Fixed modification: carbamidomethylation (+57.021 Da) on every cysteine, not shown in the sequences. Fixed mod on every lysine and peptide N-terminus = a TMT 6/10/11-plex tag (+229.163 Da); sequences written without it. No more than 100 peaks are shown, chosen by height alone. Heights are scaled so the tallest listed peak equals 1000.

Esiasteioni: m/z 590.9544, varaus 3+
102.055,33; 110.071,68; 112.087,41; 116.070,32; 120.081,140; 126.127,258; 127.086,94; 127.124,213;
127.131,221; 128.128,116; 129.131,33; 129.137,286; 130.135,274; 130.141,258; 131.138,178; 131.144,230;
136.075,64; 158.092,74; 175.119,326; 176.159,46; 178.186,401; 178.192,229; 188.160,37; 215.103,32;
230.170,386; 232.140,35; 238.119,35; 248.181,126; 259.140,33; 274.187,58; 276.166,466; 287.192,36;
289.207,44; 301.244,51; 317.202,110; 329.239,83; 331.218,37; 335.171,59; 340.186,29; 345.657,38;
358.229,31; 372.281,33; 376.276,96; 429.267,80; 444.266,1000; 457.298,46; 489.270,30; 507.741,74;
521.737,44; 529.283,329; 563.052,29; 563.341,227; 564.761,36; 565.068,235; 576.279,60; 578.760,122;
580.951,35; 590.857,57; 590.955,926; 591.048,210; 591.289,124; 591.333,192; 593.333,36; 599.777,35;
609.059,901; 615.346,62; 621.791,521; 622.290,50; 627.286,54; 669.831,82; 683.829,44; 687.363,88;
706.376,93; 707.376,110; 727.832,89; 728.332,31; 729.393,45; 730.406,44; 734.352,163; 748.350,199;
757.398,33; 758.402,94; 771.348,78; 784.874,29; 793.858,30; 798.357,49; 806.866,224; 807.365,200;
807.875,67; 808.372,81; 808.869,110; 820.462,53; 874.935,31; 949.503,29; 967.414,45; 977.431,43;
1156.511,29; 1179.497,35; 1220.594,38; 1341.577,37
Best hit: SPDFTNENPLETR with a sodium ion in place of a proton (+21.982 Da); the site is not settled (90%)
Precursor neutral mass: 1769.841 Da
Assignments: 102.06 [imm E], 112.09 [imm R-NH3], 120.08 [imm F], 126.13 [reporter], 127.12 [reporter], 127.13 [reporter], 128.13 [reporter], 129.13 [reporter], 129.14 [reporter], 130.14 [reporter], 130.14 [reporter], 131.14 [reporter], 131.14 [reporter], 158.09 [y1-NH3], 175.12 [y1], 230.17 [tag ion], 259.14 [y2-NH3], 276.17 [y2], 289.21 [a1], 317.20 [b1], 340.19 [PLE internal], 529.28 [b3], 590.96 [precursor(3+)], 591.29 [precursor(3+) 13C], 615.35 [y5], 621.79 [y10(2+)], 622.29 [y10(2+) 13C], 727.83 [y12(2+)], 728.33 [y12(2+) 13C], 729.39 [y6], 977.43 [y8-NH3], 1156.51 [b8]

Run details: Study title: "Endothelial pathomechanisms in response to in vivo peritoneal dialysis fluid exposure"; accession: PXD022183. Biological source: Homo sapiens. Proteolytic enzyme: trypsin. Precursors were fragmented using HCD; instrument: Q Exactive.